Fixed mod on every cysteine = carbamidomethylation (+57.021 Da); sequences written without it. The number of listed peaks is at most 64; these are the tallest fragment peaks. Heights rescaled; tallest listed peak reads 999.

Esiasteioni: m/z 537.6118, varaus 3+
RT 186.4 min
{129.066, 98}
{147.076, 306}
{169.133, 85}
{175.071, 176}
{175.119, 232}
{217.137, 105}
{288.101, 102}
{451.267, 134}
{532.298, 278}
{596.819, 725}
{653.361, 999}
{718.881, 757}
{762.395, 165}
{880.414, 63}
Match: SSMLEVLREDYIR, probability 0.99
Modified residues: none | Molecular formula: C69H115N19O23S | Precursor error: +0.1 ppm | Intensity explained: 92% | Backbone bonds with an ion: 7 of 12 | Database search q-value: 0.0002 | Organism: Pseudomonas putida | Order not fixed by the main ion series: V6-D10, Y11-I12
Annotation:
{129.066, 98} <?>
{147.076, 306} <a2>
{169.133, 85} <?>
{175.071, 176} <b2>
{175.119, 232} <y1>
{217.137, 105} <?>
{288.101, 102} <b3-H2O>
{451.267, 134} <y3>
{532.298, 278} <y8++>
{596.819, 725} <y9++>
{653.361, 999} <y10++>
{718.881, 757} <y11++>
{762.395, 165} <y12++>
{880.414, 63} <?>

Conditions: The sample analysed here came from Pseudomonas putida KT2440. Sample details: strain: PaW85 (KT2440 isogenic); material: whole cells; genotype: wild type; medium: M9 glucose + casamino acids; time: mid-log phase. Proteins were proteolysed with trypsin. These spectra were measured on LTQ Orbitrap XL.